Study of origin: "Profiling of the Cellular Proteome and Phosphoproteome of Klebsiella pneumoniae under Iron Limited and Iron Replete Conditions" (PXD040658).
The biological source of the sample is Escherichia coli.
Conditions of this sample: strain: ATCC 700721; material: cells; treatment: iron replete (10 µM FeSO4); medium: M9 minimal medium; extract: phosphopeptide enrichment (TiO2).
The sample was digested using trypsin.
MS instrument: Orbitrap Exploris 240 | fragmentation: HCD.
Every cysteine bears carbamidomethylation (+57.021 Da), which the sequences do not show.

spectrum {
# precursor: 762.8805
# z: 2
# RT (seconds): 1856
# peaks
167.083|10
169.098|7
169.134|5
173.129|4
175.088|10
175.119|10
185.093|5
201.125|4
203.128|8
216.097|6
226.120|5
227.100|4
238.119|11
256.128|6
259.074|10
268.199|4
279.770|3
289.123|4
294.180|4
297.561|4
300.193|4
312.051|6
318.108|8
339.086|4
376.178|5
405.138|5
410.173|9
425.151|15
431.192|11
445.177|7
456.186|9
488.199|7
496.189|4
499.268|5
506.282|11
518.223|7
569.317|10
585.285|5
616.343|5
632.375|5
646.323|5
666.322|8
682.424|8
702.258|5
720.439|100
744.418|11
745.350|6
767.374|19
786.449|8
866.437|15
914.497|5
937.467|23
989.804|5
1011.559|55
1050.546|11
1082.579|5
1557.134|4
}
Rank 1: (-17.03)-QM(+15.99)PSAPQGLEQLAR (very high, 99%)
PTMs: cyclisation to pyroglutamate on the N-terminus and oxidation on M2 | Elemental formula: C64H105N19O22S | Theoretical neutral mass: 1523.7402 Da | Backbone bonds with an ion: 7 of 13 | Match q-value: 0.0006 | From protein: Thiamine-phosphate synthase (thiE, Q8X6Y0) | Taxon: Escherichia coli | Stretches of unproven order: Q1-M2, P3-S4, G8-L9, E10-A13
Interpreted peaks:
175.119: y1
238.119: int PSA-H2O
256.128: int PSA
259.074: b2
425.151: b4-H2O
496.189: b5-H2O
506.282: y9(2+)
616.343: y5
786.449: y7
914.497: y8
1011.559: y9
1082.579: y10